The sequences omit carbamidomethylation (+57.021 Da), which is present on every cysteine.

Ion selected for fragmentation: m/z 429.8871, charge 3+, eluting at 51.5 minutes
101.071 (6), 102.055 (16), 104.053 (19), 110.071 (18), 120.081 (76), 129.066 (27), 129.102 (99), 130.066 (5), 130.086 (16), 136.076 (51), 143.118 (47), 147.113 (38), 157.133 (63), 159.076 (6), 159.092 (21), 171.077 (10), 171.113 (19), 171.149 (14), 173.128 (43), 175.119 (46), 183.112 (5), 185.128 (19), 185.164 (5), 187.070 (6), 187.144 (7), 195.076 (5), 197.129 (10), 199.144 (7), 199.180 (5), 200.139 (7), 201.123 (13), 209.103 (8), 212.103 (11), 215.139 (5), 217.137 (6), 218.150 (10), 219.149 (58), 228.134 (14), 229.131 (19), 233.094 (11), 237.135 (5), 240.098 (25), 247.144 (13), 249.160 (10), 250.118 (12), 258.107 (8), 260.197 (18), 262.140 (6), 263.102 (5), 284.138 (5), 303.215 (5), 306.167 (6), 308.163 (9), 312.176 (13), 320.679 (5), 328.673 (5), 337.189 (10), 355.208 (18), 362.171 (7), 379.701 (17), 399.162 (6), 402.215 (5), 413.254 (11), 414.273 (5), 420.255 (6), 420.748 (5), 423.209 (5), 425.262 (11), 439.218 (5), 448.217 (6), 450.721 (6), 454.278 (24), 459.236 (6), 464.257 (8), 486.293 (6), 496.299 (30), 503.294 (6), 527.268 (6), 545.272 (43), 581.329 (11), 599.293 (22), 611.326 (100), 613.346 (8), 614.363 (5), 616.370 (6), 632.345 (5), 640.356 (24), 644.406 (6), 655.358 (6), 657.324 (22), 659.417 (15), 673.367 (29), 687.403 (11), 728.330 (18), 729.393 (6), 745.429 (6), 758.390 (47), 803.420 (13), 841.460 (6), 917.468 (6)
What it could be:
  EQLNYWVHAK, 99%
Theoretical neutral mass: 1286.6408 Da | Mass error: -1.0 ppm | Bonds covered: 8 of 9 | Measured neutral mass: 1286.639 Da | Residues the ladder does not order: E1-Q2
Interpreted peaks:
147.113  y1
218.150  y2
355.208  y3
454.278  y4
640.356  y5
320.679  y5 2+
803.420  y6
402.215  y6 2+
917.468  y7
459.236  y7 2+
258.107  b2
129.102  y1-H2O
130.086  y1-NH3
200.139  y2-H2O
201.123  y2-NH3
450.721  y7-NH3 2+
240.098  b2-H2O
102.055  a1
101.071  Q immonium
110.071  H immonium
136.076  Y immonium
159.092  W immonium

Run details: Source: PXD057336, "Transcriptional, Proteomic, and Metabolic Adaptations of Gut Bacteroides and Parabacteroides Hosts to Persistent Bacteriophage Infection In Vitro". Digested with trypsin. Measured on Orbitrap Exploris 480 (HCD).